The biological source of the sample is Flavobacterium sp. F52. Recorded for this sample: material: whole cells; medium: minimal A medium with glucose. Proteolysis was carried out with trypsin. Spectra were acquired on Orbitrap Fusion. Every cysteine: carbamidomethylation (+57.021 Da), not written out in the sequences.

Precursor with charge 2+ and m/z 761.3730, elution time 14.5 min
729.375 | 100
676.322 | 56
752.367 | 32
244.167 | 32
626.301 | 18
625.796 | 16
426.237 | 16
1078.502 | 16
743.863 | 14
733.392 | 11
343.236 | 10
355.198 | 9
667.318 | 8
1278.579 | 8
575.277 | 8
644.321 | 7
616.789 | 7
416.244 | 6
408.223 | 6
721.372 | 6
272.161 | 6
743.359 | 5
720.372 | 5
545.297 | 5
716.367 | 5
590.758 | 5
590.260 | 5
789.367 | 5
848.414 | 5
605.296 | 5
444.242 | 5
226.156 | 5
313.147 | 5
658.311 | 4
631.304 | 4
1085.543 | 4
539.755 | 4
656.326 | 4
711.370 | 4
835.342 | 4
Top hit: GITTATEDKM(ox)DVPK (0.99)
Calculated monoisotopic mass: 1520.7392 Da
Explained intensity: 87%
Bonds covered: 10 of 13
Order not fixed by the main ion series: G1-I2, M10-D11, P13-K14
Peak assignments: 226.156 -> y2-H2O; 244.167 -> y2; 272.161 -> b3; 343.236 -> y3; 355.198 -> b4-H2O; 426.237 -> b5-H2O; 444.242 -> b5; 539.755 -> y9++; 545.297 -> b6; 575.277 -> y10++; 590.260 -> b11++; 590.758 -> b11++ isotope; 605.296 -> y5; 616.789 -> y11-H2O++; 625.796 -> y11++; 626.301 -> y11++ isotope; 644.321 -> y12-CH4SO++; 656.326 -> b7-H2O; 667.318 -> y12-H2O++; 676.322 -> y12++; 716.367 -> y6-NH3; 729.375 -> prec-CH4SO++; 733.392 -> y6; 752.367 -> prec-H2O++; 789.367 -> b8; 848.414 -> y7; 1078.502 -> y9; 1085.543 -> y10-CH4SO; 1278.579 -> b12